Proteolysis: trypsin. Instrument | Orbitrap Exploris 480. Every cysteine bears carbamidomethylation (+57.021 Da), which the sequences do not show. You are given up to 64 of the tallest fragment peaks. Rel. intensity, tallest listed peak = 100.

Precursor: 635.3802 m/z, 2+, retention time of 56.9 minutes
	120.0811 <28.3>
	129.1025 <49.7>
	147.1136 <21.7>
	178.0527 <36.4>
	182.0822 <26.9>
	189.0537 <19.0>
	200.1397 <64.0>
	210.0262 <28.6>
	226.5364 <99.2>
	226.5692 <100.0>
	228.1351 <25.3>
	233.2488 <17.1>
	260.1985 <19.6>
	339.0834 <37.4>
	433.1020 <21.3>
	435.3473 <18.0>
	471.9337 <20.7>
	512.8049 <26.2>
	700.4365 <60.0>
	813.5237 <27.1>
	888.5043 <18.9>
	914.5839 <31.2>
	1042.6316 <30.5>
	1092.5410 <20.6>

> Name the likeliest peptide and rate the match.
NLQTIGGGVAVIK
Confidence: 0.99
Other possibilities: none in contention

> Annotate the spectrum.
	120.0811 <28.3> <unassigned>
	129.1025 <49.7> <y1-H2O+>
	147.1136 <21.7> <y1+>
	178.0527 <36.4> <unassigned>
	182.0822 <26.9> <unassigned>
	189.0537 <19.0> <unassigned>
	200.1397 <64.0> <a2+>
	210.0262 <28.6> <unassigned>
	226.5364 <99.2> <unassigned>
	226.5692 <100.0> <unassigned>
	228.1351 <25.3> <b2+>
	233.2488 <17.1> <unassigned>
	260.1985 <19.6> <y2+>
	339.0834 <37.4> <unassigned>
	433.1020 <21.3> <unassigned>
	435.3473 <18.0> <unassigned>
	471.9337 <20.7> <unassigned>
	512.8049 <26.2> <unassigned>
	700.4365 <60.0> <y8+>
	813.5237 <27.1> <y9+>
	888.5043 <18.9> <unassigned>
	914.5839 <31.2> <unassigned>
	1042.6316 <30.5> <y11+>
	1092.5410 <20.6> <unassigned>

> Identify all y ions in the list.
y1, y2, y8, y9 and y11.

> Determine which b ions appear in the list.
b2.